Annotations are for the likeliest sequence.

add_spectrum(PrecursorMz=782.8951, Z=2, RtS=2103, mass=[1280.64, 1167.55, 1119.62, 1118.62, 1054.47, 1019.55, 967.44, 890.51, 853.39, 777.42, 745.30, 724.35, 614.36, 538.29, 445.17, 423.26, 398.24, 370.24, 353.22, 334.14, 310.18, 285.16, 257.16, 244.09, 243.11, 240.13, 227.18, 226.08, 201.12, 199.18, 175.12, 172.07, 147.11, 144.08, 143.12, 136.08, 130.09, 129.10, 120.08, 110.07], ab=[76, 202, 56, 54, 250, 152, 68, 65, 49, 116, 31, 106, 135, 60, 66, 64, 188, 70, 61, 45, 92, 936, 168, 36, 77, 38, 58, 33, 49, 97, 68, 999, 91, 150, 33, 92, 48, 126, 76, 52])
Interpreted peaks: y1 147.11; y2 310.18; y3 423.26; y4 538.29; y6 724.35; y7 853.39; y8 967.44; y9 1054.47; y10 1167.55; y11 1280.64; b2 172.07; b3 285.16; b4 398.24; y1-18 129.10; y1-17 130.09; a2 144.08; a3 257.16; a4 370.24; int(LI-28) 199.18; int(LS) 201.12; int(NE-18) 226.08; int(LI) 227.18; int(NE) 244.09; Imm-Y 136.08
Sequence: (cam)-GGLILSNEGEDLYK
Conf.: likely, 75%
Next best: something else [unlikely, 25%]

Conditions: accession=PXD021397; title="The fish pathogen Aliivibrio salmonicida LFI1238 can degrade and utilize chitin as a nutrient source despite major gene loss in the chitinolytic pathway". The sample comes from Aliivibrio salmonicida LFI1238. Sample details: strain: LFI1238; medium: minimal medium with 1% beta-chitin as sole carbon source; time: mid-exponential phase. The digestion used trypsin. Instrument used: Q Exactive. Fragmentation used: HCD.